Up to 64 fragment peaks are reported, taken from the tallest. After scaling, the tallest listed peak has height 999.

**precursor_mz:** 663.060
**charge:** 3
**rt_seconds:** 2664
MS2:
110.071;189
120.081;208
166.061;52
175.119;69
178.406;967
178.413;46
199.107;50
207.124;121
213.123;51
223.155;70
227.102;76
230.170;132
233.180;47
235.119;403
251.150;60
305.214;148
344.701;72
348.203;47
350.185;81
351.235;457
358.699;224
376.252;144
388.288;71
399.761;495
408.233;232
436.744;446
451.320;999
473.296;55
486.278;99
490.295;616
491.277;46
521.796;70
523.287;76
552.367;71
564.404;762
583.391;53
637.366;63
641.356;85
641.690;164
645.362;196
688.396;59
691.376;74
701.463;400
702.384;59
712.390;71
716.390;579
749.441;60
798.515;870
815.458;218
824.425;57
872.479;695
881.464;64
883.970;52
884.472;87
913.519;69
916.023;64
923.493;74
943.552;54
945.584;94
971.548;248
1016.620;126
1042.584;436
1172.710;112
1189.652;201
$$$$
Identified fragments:
110.071 → immonium H
120.081 → immonium F
199.107 → int(PQ(deam)-CO)
207.124 → int(PH-CO)
223.155 → int(HI-CO)
227.102 → int(PQ(deam))
235.119 → int(PH)
251.150 → int(HI)
305.214 → intact tag
348.203 → int(PHI)
351.235 → y3++
376.252 → b1
399.761 → y4++
451.320 → y1
473.296 → y5++
490.295 → b2
564.404 → y2
688.396 → a4
701.463 → y3
712.390 → b11++
716.390 → b4
749.441 → y11++
798.515 → y4
815.458 → b5
872.479 → b6
943.552 → a7
945.584 → y5
971.548 → b7
1016.620 → y6
1042.584 → b8
1172.710 → y8
1189.652 → b9
Best candidate: (tmtpro)-ANPQ(deam)VGVAFPHIK(tmtpro)
How sure: strong, 85%
Alternatives: (tmtpro)-AN(deam)PQVGVAFPHIK(tmtpro) (very weak, 10%)
The fragments leave the site open.
Bond coverage: 11 of 12
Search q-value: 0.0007
Organism: Homo sapiens

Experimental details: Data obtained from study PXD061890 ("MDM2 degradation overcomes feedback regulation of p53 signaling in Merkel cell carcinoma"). In terms of species, the sample is from Homo sapiens. Proteolysis: trypsin. MS2 spectra: HCD, acquired on Orbitrap Fusion Lumos.